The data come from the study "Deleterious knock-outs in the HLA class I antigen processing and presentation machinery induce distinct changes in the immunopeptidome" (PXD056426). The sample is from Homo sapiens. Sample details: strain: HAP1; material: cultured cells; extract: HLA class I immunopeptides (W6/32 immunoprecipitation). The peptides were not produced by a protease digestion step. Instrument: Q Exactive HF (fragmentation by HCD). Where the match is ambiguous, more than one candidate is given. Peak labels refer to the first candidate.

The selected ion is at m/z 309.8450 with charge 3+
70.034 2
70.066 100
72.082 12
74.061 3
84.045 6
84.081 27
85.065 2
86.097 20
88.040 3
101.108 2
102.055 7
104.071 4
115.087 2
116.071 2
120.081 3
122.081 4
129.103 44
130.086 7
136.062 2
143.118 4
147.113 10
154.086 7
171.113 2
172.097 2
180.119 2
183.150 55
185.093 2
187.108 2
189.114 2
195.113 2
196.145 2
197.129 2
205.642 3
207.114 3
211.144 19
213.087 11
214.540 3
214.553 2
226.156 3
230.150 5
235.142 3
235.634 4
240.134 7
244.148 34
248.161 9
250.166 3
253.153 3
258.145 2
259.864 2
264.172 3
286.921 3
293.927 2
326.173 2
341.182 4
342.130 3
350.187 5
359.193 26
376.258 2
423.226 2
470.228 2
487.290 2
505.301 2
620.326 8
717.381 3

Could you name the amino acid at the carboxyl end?
Lysine (K).

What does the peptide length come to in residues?
Peptide length = 8 residues.

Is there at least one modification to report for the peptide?
No, there is none to report.

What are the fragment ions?
  147.113 y1
  74.061 y1^2+
  248.161 y2
  376.258 y3
  505.301 y4
  253.153 y4^2+
  620.326 y5
  717.381 y6
  359.193 y6^2+
  211.144 b2
  423.226 b4
  129.103 y1-18
  130.086 y1-17
  230.150 y2-18
  116.071 y2-17^2+
  180.119 y3-17^2+
  487.290 y4-18
  244.148 y4-18^2+
  350.187 y6-18^2+
  183.150 a2
  185.093 internal PD-28
  213.087 internal PD
  240.134 internal EK-18
  258.145 internal EK
  326.173 internal LPD
  342.130 internal PDE
  470.228 internal PDEK
  70.066 imm. P
  84.045 imm. E-18
  84.081 imm. K-17
  86.097 imm. L/I
  88.040 imm. D
  101.108 imm. K
  102.055 imm. E

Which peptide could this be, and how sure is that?
PLPDEKTK
P(correct): 0.99
Other candidates: n/a

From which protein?
26S proteasome regulatory subunit 4 (PSMC1, P62191), residues 354 to 361.